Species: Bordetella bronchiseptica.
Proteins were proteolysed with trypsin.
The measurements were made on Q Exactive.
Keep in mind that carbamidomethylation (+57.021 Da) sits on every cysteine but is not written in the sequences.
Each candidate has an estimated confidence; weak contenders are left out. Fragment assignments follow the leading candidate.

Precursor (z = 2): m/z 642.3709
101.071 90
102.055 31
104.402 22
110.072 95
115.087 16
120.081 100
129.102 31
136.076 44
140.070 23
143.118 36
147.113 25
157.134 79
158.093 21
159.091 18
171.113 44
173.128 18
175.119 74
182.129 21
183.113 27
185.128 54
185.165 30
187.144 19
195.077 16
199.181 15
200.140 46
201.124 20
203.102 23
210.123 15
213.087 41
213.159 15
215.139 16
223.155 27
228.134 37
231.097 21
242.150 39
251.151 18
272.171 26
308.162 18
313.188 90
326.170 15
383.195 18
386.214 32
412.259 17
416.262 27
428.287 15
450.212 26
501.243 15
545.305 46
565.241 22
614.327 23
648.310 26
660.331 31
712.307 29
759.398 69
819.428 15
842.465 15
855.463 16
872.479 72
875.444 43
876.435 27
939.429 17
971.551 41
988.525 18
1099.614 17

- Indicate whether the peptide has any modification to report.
  Nope.

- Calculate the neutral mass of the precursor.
  Take the m/z, subtract 1.00728, multiply what remains by 2, and you get 1282.727 Da.

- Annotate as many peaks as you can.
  {"y1+": 175.119, "y4+": 416.262, "y5+": 545.305, "y6+": 660.331, "y7+": 759.398, "y8+": 872.479, "y9+": 971.551, "y10+": 1099.614, "b2+": 185.128, "b3+": 313.188, "b4+": 412.259, "y1-NH3+": 158.093, "y8-NH3+": 855.463, "a2+": 157.134, "int GLA": 242.150, "Q immonium": 101.071, "E immonium": 102.055}

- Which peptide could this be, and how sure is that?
  AIQVIVDEGLAR (confidence 99%)